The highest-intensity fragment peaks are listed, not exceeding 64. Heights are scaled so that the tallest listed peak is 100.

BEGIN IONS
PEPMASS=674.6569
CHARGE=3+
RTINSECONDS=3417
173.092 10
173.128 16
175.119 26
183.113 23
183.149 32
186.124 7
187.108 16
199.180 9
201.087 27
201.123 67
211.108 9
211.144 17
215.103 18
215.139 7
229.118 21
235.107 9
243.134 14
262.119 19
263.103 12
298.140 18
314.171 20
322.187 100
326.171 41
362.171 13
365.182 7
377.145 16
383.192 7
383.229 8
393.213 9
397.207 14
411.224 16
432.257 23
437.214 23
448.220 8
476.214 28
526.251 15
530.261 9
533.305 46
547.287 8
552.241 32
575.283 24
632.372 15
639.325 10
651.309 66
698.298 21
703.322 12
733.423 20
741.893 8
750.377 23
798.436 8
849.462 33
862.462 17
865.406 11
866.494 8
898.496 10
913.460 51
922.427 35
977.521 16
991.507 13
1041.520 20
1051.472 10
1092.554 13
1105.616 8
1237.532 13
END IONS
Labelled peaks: [(175.119, "y1 +R"), (322.187, "y2 +F"), (437.214, "y3 +D"), (552.241, "y4 +D"), (651.309, "y5 +V"), (750.377, "y6 +V"), (865.406, "y7 +N(deam)"), (922.427, "y8 +G"), (1051.472, "y9 +E"), (1237.532, "y11 +DA"), (215.103, "b2 +VD"), (362.171, "b3 +F"), (476.214, "b4 +N"), (575.283, "b5 +V"), (187.108, "a2"), (448.220, "a4"), (547.287, "a5"), (314.171, "internal N(deam)VV"), (326.171, "internal PLD"), (377.145, "internal DFN"), (397.207, "internal PLDA"), (526.251, "internal PLDAE")]
ID: VDFNVPLDAEGN(deam)VVDDFR (firm, 99%)
Mods: deamidation on N12
Elemental formula: C89H132N22O32
Calculated mass: 2020.9378 Da
Matched intensity: 44%
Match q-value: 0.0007
Source protein: Phosphoglycerate kinase (pgk, B5Y8I0)
Protein positions: 20-37
Organism: Coprothermobacter proteolyticus
Measured neutral mass: 2020.949 Da
Order not fixed by the main ion series: V1-D2, P6-L7, D8-A9

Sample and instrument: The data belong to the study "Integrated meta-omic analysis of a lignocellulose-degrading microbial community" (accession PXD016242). Sample details: organism: SEM1b microbial consortium (Ruminiclostridium thermocellum, Coprothermobacter proteolyticus, Methanothermobacter thermautotrophicus and others); material: cells from culture; medium: spruce cellulose medium; time: 23 h. Cleavage enzyme: trypsin. Instrument: Q Exactive; fragmentation: HCD.